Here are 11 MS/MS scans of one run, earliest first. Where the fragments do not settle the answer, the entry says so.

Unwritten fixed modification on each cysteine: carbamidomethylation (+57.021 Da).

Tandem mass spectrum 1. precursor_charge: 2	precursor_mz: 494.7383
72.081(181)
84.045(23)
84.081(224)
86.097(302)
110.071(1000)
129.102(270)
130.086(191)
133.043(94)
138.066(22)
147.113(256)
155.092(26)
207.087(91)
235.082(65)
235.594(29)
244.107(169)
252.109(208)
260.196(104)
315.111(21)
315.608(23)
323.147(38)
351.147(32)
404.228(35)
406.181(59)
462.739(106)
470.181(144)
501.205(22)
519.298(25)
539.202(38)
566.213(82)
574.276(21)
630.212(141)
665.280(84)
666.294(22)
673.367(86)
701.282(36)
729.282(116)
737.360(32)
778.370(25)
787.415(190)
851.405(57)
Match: HNAM(+15.99)CVIK
ID confidence: almost certain
Cleavages seen: 7 of 7 | Protein match: Uncharacterized protein (MEDL_55294, A0A8S3UKD8) | Taxon: Mytilus edulis | Measured neutral mass: 987.462 Da | Residues the ladder does not order: none
Fragment annotation:
110.071 → immonium H
86.097 → immonium L/I
129.102 → y1-H2O+
147.113 → y1+
84.081 → immonium K-NH3
252.109 → b2+
130.086 → y1-NH3+
787.415 → y7-CH4SO+
72.081 → immonium V
470.181 → b4+
630.212 → b5+
729.282 → b6+
462.739 → parent-CH4SO++
260.196 → y2+
133.043 → immonium C(cam)
673.367 → y6-CH4SO+
665.280 → b6-CH4SO+
566.213 → b5-CH4SO+
235.082 → b2-NH3+
406.181 → b4-CH4SO+
851.405 → y7+
323.147 → b3+
701.282 → a6+
737.360 → y6+
235.594 → b4++
778.370 → b7-CH4SO+
519.298 → y4+
315.608 → b5++

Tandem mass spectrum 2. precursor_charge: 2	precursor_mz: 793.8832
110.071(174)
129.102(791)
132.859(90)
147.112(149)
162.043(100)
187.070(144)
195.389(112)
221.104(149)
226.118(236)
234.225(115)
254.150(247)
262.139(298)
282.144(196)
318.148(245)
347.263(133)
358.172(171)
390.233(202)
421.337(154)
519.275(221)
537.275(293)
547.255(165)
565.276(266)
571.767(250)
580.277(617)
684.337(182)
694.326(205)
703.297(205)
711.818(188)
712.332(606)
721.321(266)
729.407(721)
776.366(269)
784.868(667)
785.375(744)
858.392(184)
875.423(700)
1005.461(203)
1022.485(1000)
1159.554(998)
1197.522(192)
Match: EGIQHFNEQNKDK
ID confidence: almost certain
Cleavages seen: 7 of 12 | Protein match: Flavin reductase like domain-containing protein (MEDL_34608, A0A8S3SWM5) | Taxon: Mytilus edulis | Measured neutral mass: 1585.752 Da | Residues the ladder does not order: E1-G2, I3-Q4, N7-N10
Fragment annotation:
1022.485 → y8+
1159.554 → y9+
129.102 → y1-H2O+
785.375 → parent-NH3++
875.423 → y7+
784.868 → parent-H2O++
580.277 → y9++
712.332 → b6+
262.139 → y2+
537.275 → a5+
565.276 → b5+
571.767 → y9-NH3++
694.326 → b6-H2O+
1005.461 → y8-NH3+
390.233 → y3+
282.144 → b3-H2O+
1197.522 → b10+
711.818 → b12-H2O++
858.392 → y7-NH3+
110.071 → immonium H
358.172 → int NKD
547.255 → b5-H2O+
147.112 → y1+
187.070 → b2+

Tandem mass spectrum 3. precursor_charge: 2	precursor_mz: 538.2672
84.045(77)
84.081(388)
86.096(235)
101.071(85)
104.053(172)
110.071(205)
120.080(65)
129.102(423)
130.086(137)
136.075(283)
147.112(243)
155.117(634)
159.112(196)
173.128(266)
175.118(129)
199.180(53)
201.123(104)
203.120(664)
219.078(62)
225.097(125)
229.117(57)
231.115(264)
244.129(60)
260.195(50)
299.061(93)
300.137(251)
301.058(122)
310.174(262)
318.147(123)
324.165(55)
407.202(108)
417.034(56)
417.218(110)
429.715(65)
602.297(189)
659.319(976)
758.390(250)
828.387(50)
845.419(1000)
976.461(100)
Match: VMSVGGQGGQR
ID confidence: almost certain
Cleavages seen: 7 of 10 | Protein match: Constitutive coactivator of PPAR-gamma-like protein 1,Constitutive coactivator of PPAR-gamma-like protein 2 (MEDL_65602, A0A8S3VKE3) | Taxon: Mytilus edulis | Measured neutral mass: 1074.520 Da | Residues the ladder does not order: G6-Q7, G8-Q10
Fragment annotation:
845.419 → y9+
659.319 → b7+
203.120 → a2+
231.115 → b2+
300.137 → b3-H2O+
758.390 → y8+
602.297 → y6+
104.053 → immonium M
175.118 → y1+
318.147 → b3+
417.218 → b4+
976.461 → y10+
101.071 → immonium Q
84.045 → immonium Q-NH3
219.078 → int MS
244.129 → int SVG
828.387 → y9-NH3+

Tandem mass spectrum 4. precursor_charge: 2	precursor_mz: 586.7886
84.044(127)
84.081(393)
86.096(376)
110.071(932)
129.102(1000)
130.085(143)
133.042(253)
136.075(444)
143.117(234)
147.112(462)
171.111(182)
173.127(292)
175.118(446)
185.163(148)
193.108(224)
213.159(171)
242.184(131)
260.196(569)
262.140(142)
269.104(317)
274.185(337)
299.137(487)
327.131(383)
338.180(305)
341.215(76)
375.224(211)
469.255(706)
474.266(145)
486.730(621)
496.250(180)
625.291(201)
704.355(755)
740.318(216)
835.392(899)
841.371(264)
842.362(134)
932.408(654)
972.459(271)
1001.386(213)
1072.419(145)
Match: TVHMTEAEVR
ID confidence: almost certain
Cleavages seen: 6 of 9 | Protein match: Serine/threonine-protein phosphatase (MEDL_29785, A0A8S3S640) | Taxon: Mytilus edulis | Measured neutral mass: 1171.563 Da | Residues the ladder does not order: T1-V2, T5-E6, A7-E8
Fragment annotation:
110.071 → immonium H
835.392 → y7+
704.355 → y6+
486.730 → y8++
175.118 → y1+
274.185 → y2+
338.180 → b3+
173.127 → a2+
972.459 → y8+
474.266 → y4+
84.044 → immonium E-H2O

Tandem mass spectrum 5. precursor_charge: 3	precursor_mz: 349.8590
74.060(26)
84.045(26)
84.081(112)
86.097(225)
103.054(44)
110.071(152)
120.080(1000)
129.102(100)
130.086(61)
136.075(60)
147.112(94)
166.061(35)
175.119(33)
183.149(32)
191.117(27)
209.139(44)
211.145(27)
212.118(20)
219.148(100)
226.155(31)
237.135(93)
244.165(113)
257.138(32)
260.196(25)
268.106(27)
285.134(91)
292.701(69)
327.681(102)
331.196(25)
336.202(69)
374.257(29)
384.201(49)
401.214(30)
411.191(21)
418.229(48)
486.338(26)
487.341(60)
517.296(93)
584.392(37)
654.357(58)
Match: FVFHVSSPK
ID confidence: almost certain
Cleavages seen: 7 of 8 | Measured neutral mass: 1046.555 Da | Residues the ladder does not order: F1-V2
Fragment annotation:
120.080 → immonium F
110.071 → immonium H
244.165 → y2+
84.081 → immonium K-NH3
327.681 → y6++
129.102 → y1-H2O+
219.148 → a2+
147.112 → y1+
237.135 → int HV
517.296 → y5+
285.134 → int FH
130.086 → y1-NH3+
654.357 → y6+
384.201 → int VFH
418.229 → y4+
209.139 → int HV-CO
257.138 → int FH-CO
226.155 → y2-H2O+
401.214 → y7++
74.060 → y1++
331.196 → y3+

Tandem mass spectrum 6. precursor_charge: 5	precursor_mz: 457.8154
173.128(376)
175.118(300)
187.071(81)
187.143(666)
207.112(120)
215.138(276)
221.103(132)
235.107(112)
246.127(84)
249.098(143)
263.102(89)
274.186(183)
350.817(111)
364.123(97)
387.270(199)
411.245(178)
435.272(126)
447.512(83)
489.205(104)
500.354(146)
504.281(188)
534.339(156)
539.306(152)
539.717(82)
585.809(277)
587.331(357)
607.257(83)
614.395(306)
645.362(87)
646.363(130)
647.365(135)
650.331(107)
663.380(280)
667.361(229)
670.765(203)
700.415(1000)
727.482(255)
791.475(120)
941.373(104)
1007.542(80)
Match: EHDYREEHFDFIQQHVR
ID confidence: highly likely
Cleavages seen: 5 of 16 | Protein match: Dynein light intermediate chain (MEDL_25344, A0A8S3RSU2) | Taxon: Mytilus edulis | Measured neutral mass: 2284.041 Da | Residues the ladder does not order: E1-I12
Fragment annotation:
175.118 → y1+
667.361 → y5+
670.765 → b10-H2O++
274.186 → y2+
411.245 → y3+
539.306 → y4+
249.098 → b2-H2O+
650.331 → y5-NH3+
941.373 → b7-H2O+
364.123 → b3-H2O+
539.717 → b8-H2O++
Probable co-eluting peptide: SLYSEKEVFIR, charge 3, m/z 457.58; its peaks: y3+ 435.272, y4+ 534.339, y5+ 663.380, y6+ 791.475, y8+ 1007.542

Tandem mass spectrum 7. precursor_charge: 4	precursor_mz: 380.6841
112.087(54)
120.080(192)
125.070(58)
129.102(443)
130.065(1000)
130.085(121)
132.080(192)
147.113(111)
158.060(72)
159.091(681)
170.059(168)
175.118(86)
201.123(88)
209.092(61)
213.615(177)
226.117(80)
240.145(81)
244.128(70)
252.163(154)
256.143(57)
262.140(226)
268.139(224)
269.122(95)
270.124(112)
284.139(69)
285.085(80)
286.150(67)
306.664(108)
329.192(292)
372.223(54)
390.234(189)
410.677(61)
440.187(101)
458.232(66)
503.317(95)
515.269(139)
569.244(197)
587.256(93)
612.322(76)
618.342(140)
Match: ERWDEWDLKDK
ID confidence: almost certain
Cleavages seen: 7 of 10 | Measured neutral mass: 1518.707 Da | Residues the ladder does not order: E1-R2, W3-D4, E5-W6
Fragment annotation:
159.091 → immonium W
129.102 → y1-H2O+
262.140 → y2+
268.139 → b2-H2O+
569.244 → b4-H2O+
390.234 → y3+
252.163 → y4++
618.342 → y5+
130.085 → y1-NH3+
147.113 → y1+
503.317 → y4+
269.122 → b2-NH3+
587.256 → b4+
244.128 → y2-H2O+
286.150 → b2+
458.232 → y7-H2O++
112.087 → immonium R-NH3
372.223 → y3-H2O+

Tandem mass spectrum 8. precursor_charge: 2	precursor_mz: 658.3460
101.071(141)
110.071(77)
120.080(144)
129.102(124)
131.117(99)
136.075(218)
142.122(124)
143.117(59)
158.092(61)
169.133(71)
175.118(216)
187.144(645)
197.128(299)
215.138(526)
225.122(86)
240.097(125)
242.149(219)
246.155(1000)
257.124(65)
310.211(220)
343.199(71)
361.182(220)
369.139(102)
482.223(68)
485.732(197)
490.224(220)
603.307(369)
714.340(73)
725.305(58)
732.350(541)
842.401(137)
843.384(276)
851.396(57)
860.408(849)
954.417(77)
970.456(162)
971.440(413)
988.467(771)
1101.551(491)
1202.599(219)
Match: ITIQQELEDAR
ID confidence: almost certain
Cleavages seen: 10 of 10 | Protein match: Paramyosin (MEDL_24660, A0A8S3RM96) | Taxon: Mytilus edulis | Measured neutral mass: 1314.677 Da | Residues the ladder does not order: none
Fragment annotation:
246.155 → y2+
860.408 → y7+
988.467 → y8+
187.144 → a2+
732.350 → y6+
215.138 → b2+
1101.551 → y9+
971.440 → y8-NH3+
603.307 → y5+
197.128 → b2-H2O+
843.384 → y7-NH3+
490.224 → y4+
361.182 → y3+
310.211 → b3-H2O+
1202.599 → y10+
242.149 → int IQ
175.118 → y1+
485.732 → y8-H2O++
970.456 → y8-H2O+
101.071 → immonium Q
842.401 → y7-H2O+
714.340 → y6-H2O+
343.199 → int TIQ
257.124 → int QQ
158.092 → y1-NH3+

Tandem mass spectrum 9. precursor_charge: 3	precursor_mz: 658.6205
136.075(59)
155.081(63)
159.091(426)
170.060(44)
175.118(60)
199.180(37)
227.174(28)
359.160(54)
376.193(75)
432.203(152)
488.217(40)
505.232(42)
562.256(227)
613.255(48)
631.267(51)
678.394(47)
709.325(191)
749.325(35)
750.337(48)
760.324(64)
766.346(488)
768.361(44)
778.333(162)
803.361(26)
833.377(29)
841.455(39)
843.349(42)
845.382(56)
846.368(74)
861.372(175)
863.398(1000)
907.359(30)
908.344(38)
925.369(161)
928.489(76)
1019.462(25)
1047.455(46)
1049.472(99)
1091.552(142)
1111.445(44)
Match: KDDQGSFM(+15.99)WPGFGENSR
ID confidence: almost certain
Cleavages seen: 10 of 16 | Protein match: phosphoenolpyruvate carboxykinase (GTP) (MEDL_62346, A0A8S3VAP4) | Taxon: Mytilus edulis | Measured neutral mass: 1972.840 Da | Residues the ladder does not order: K1-S6, N15-S16
Fragment annotation:
863.398 → y8+
766.346 → y7+
159.091 → immonium W
562.256 → y5+
709.325 → y6+
861.372 → b8-CH4SO+
778.333 → b7+
925.369 → b8+
432.203 → y8++
1049.472 → y9+
376.193 → y3+
846.368 → y8-NH3+
760.324 → b7-H2O+
155.081 → int PG
175.118 → y1+
845.382 → y8-H2O+
631.267 → b6+
613.255 → b6-H2O+
750.337 → a7+
1047.455 → b9-CH4SO+
1111.445 → b9+
505.232 → y4+
908.344 → b8-NH3+
749.325 → y7-NH3+
907.359 → b8-H2O+

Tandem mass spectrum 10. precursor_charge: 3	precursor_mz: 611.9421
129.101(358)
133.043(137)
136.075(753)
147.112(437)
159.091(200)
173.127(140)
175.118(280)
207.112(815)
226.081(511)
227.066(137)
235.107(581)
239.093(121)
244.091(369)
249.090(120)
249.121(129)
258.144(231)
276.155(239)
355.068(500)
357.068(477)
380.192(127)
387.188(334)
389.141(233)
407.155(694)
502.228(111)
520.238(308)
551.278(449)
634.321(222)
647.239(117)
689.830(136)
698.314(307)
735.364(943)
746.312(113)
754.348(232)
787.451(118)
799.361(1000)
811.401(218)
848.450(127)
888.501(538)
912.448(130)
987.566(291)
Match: QDYIQNCITM(+15.99)FQEK
ID confidence: almost certain
Cleavages seen: 9 of 13 | Measured neutral mass: 1832.804 Da | Residues the ladder does not order: Q1-D2, Q5-C7, F11-Q12
Fragment annotation:
799.361 → y6+
735.364 → y6-CH4SO+
136.075 → immonium Y
407.155 → b3+
226.081 → b2-H2O+
551.278 → y4+
147.112 → y1+
244.091 → b2+
129.101 → y1-H2O+
387.188 → y3-NH3+
520.238 → b4+
698.314 → y5+
276.155 → y2+
389.141 → b3-H2O+
258.144 → y2-H2O+
634.321 → y5-CH4SO+
133.043 → immonium C(cam)
227.066 → b2-NH3+
912.448 → y7+
848.450 → y7-CH4SO+
249.090 → int TM(+15.99)
502.228 → b4-H2O+

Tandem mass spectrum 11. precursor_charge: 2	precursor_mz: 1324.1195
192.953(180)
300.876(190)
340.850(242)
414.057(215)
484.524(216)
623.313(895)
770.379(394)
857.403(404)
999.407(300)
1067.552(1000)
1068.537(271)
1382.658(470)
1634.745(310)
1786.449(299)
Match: VGWSASTTSM(+15.99)QLGEEPLSFGFGGTGK
ID confidence: about even
Measured neutral mass: 2646.224 Da
Fragment annotation:
1067.552 → y11+
623.313 → y7+
1382.658 → y14+
857.403 → y9+
770.379 → y8+

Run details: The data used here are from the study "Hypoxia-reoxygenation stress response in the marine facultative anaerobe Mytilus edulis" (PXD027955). The sample comes from Mytilus edulis. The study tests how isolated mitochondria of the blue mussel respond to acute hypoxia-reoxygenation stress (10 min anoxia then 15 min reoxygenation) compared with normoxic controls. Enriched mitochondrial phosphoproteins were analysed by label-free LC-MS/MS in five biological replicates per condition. Digestion: trypsin. These spectra were measured on Q Exactive.